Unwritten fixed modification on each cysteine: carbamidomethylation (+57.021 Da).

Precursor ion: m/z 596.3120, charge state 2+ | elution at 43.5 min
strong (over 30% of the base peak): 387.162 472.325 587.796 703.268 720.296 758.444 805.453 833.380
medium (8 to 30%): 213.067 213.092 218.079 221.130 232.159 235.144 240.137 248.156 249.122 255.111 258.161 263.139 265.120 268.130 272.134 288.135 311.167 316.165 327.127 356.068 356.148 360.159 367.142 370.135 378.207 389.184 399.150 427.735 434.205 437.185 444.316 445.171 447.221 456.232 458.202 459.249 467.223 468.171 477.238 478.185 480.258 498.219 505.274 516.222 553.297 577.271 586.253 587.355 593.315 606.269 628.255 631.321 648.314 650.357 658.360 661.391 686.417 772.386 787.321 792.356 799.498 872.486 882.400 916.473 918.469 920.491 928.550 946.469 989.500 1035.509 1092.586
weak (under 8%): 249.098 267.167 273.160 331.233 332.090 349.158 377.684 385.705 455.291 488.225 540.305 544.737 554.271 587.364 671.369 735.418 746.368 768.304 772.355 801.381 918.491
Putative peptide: RDDAFDLLAR [0.99]
Formula: C51H82N16O17 | Theoretical neutral mass: 1190.6044 Da | Error: +4.2 ppm | Matched intensity: 35% | Backbone bonds with an ion: 8 of 9 | Residues whose order the peaks leave open: A9-R10
Peak labels: 472.325 = y_4 | 587.355 = y_5 | 805.453 = y_7 | 920.491 = y_8 | 1035.509 = y_9 | 272.134 = b_2 | 387.162 = b_3 | 458.202 = b_4 | 720.296 = b_6 | 833.380 = b_7 | 946.469 = b_8 | 455.291 = y_4-NH3 | 255.111 = b_2-NH3 | 370.135 = b_3-NH3 | 703.268 = b_6-NH3 | 918.469 = a_8 | 587.796 = precursor-NH3++
Probable co-eluting peptide: VYELNQLALK (2+, m/z 595.84): 263.139 = b_2 | 331.233 = y_3 | 444.316 = y_4 | 686.417 = y_6 | 928.550 = y_8

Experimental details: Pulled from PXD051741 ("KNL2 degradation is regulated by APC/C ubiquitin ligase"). Sample species: Arabidopsis thaliana. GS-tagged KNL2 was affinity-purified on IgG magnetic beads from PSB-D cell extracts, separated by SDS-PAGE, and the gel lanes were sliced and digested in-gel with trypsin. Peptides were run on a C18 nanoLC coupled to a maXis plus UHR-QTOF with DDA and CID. Sample conditions: extract: IgG bead affinity purification, in-gel tryptic digest. Peptides were generated by digestion with trypsin. Measurements were performed with maXis as the instrument.